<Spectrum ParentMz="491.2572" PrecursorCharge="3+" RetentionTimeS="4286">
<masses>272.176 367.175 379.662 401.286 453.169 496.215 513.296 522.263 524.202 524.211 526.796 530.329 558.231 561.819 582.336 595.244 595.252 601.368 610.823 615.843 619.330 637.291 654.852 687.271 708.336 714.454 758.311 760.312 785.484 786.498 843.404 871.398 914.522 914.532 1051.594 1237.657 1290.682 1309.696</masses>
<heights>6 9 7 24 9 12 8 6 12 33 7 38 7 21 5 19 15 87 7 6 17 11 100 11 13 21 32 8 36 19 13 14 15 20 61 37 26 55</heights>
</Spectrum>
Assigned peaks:
b7++: 379.662
y3: 401.286
y4-NH3: 513.296
y4: 530.329
b5: 558.231
y10++: 561.819
y5: 601.368
y11-NH3++: 610.823
y11++: 619.330
y12++: 654.852
b6: 687.271
y6: 714.454
b7: 758.311
y7: 785.484
a8: 843.404
b8: 871.398
y8: 914.532
y9: 1051.594
y11: 1237.657
y12-H2O: 1290.682
Top hit: YADAHEAIAELLR
Certainty: very high
Next best: nothing close
Modified residues: none | Precursor mass error: +2.1 ppm | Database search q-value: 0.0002

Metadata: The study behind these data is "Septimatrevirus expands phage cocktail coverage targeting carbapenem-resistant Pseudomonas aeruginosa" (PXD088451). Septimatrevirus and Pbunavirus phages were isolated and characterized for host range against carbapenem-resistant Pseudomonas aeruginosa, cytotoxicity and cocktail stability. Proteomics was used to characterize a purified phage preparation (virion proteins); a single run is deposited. Enzymatic digestion was performed using trypsin. What were the spectra measured on? timsTOF HT.